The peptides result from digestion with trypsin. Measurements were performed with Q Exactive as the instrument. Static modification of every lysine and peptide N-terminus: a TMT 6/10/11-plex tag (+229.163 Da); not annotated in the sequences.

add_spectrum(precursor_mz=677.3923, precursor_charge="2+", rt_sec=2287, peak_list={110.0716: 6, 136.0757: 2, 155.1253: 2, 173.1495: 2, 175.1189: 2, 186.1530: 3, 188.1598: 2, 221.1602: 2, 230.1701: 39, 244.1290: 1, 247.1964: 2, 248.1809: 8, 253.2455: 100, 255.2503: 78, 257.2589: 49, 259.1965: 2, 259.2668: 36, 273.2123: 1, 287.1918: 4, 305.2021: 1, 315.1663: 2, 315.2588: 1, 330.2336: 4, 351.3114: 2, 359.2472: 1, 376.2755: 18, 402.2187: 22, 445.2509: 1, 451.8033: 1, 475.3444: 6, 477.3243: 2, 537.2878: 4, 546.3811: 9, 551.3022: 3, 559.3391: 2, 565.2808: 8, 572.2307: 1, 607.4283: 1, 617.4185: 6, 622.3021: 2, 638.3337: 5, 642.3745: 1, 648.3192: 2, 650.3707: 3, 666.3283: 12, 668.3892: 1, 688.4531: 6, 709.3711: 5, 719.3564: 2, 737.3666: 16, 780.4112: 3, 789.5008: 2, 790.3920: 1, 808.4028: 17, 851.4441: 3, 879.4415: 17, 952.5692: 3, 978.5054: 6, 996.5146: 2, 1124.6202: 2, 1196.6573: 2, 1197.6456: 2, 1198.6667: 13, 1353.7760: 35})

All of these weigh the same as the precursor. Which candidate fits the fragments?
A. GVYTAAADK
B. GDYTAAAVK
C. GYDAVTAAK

It's B: GDYTAAAVK.

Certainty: secure
What each peak is:
immonium Y	136.0757
tag ion	230.1701
int TAA	244.1290
a(1)	259.1965
b(1)	287.1918
int TAAA	315.1663
y(1)-NH3	359.2472
y(1)	376.2755
b(2)	402.2187
y(2)	475.3444
a(3)	537.2878
y(3)	546.3811
b(3)	565.2808
y(4)	617.4185
a(4)	638.3337
b(4)-H2O	648.3192
b(4)	666.3283
prec-H2O^2	668.3892
y(5)	688.4531
a(5)	709.3711
b(5)-H2O	719.3564
b(5)	737.3666
a(6)	780.4112
y(6)	789.5008
b(6)-H2O	790.3920
b(6)	808.4028
a(7)	851.4441
b(7)	879.4415
y(7)	952.5692
b(8)	978.5054
prec	1353.7760